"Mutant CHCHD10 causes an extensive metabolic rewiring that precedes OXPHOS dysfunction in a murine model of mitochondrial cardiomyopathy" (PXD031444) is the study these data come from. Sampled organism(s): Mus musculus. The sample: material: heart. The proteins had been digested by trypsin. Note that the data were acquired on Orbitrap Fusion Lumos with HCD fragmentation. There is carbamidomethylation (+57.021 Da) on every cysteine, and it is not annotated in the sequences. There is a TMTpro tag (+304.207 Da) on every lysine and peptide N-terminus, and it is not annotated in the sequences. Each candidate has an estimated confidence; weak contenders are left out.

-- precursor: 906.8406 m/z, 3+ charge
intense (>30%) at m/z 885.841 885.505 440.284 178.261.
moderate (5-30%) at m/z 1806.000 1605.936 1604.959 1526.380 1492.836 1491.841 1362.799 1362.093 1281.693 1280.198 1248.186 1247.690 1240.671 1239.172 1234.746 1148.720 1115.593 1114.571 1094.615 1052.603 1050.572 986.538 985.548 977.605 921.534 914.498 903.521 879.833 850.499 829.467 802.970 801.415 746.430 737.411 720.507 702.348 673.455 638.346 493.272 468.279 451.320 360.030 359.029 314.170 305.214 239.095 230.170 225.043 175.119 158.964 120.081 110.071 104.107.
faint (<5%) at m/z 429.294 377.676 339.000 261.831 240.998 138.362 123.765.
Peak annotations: 175.119 y1 +R, 720.507 y3 +LK, 977.605 y6 +GAE, 1234.746 y9 +SGL, 1362.799 y10 +Q, 1491.841 y11 +E, 746.430 y11++, 802.970 y12++ +L, 1052.603 y17++, 468.279 b1 +Y, 702.348 b3 +M(ox)S, 801.415 b4 +V, 914.498 b5 +I, 985.548 b6 +A, 1114.571 b7 +E, 638.346 b3-CH4SO, 737.411 b4-CH4SO, 850.499 b5-CH4SO, 921.534 b6-CH4SO, 440.284 a1, 885.505 precursor-CH4SO+++, 314.170 internal IAE, 305.214 whole tag, 885.841 precursor-CH4SO+++ iso1, 1492.836 y11 iso1
Possible sequences:
- YM(ox)SVIAELEQSGLGAELKR (confidence 0.99)
PTMs: oxidation on M2; Elemental formula: C107[13C]14H202N26[15N]4O37S; Error: +3.0 ppm; Share of listed intensity explained: 53%; Cleavages seen: 13 of 18; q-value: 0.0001; Taxon: Mus musculus